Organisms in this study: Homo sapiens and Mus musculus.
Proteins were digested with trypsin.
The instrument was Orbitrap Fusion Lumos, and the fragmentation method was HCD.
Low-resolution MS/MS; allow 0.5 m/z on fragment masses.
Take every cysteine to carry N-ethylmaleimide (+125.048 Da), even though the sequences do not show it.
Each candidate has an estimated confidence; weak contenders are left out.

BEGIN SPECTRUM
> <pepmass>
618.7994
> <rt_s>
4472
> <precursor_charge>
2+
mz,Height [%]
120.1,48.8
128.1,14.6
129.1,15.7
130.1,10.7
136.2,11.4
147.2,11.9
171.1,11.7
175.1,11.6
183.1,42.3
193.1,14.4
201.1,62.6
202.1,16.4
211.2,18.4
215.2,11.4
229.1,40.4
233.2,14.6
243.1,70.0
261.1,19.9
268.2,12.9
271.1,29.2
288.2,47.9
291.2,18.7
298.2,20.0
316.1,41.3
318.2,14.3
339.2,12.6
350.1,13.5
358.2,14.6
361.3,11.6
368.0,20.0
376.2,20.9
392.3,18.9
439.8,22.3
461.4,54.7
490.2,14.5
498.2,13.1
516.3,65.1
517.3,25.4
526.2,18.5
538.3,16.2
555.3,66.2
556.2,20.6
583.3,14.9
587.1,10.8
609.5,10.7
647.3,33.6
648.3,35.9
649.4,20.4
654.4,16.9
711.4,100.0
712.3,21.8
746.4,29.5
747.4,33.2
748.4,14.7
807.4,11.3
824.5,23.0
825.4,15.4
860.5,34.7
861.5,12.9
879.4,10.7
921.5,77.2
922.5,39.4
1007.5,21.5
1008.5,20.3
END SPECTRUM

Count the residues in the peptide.
Number of residues: 11.

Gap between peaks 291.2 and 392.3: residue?
The interval measures 101.1 and matches threonine (T), residue mass 101.0.

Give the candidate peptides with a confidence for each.
CSPIGVYTSGK (near certain)

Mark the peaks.
| m/z | ion |
|---|---|
| 129.1 | y_1-18 |
| 136.2 | imm Y |
| 147.2 | y_1 |
| 201.1 | a_1 |
| 288.2 | a_2 |
| 291.2 | y_3 |
| 316.1 | b_2 |
| 392.3 | y_4 |
| 461.4 | y_9^2+ |
| 498.2 | a_4 |
| 526.2 | b_4 |
| 538.3 | y_5-17 |
| 555.3 | y_5 |
| 556.2 | y_5 isotope |
| 583.3 | b_5 |
| 654.4 | y_6 |
| 711.4 | y_7 |
| 712.3 | y_7 isotope |
| 807.4 | y_8-17 |
| 824.5 | y_8 |
| 825.4 | y_8 isotope |
| 921.5 | y_9 |
| 922.5 | y_9 isotope |
| 1008.5 | y_10 |